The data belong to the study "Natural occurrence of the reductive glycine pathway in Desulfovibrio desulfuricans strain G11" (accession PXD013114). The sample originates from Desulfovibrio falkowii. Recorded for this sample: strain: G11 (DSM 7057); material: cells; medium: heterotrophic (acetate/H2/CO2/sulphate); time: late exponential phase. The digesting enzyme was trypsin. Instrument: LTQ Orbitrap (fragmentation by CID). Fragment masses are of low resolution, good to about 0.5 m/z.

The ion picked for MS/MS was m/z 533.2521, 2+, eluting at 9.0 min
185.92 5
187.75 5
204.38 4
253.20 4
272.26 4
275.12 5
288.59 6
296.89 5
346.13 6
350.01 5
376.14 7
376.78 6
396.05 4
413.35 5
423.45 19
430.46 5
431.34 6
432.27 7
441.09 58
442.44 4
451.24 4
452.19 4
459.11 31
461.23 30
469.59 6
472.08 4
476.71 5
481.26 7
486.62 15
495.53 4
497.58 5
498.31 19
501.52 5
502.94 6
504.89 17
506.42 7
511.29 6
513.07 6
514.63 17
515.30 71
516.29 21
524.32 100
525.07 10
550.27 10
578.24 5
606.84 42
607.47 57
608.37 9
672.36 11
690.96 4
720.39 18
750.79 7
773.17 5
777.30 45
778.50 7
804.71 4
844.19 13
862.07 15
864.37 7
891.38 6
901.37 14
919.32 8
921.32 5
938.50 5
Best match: GSGSGLGC[Propionamide]TAGK
Est. probability: 0.99
Mods: propionamide on C8 | Calculated monoisotopic mass: 1064.4921 Da | Bond coverage: 11 of 11 | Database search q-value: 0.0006 | Taxon: Desulfovibrio falkowii | Neutral mass: 1064.490 Da | Order not fixed by the main ion series: none
Fragment matches: 275.12 (y3); 346.13 (b5); 376.14 (y4); 441.09 (b6-H2O); 459.11 (b6); 461.23 (y10^2); 498.31 (b7-H2O); 504.89 (y11^2); 524.32 (precursor-H2O^2); 550.27 (y5); 607.47 (y6); 608.37 (y6+i); 672.36 (b8-H2O); 720.39 (y7); 773.17 (b9-H2O); 777.30 (y8); 844.19 (b10-H2O); 862.07 (b10); 864.37 (y9); 891.38 (a11); 901.37 (b11-H2O); 919.32 (b11); 921.32 (y10)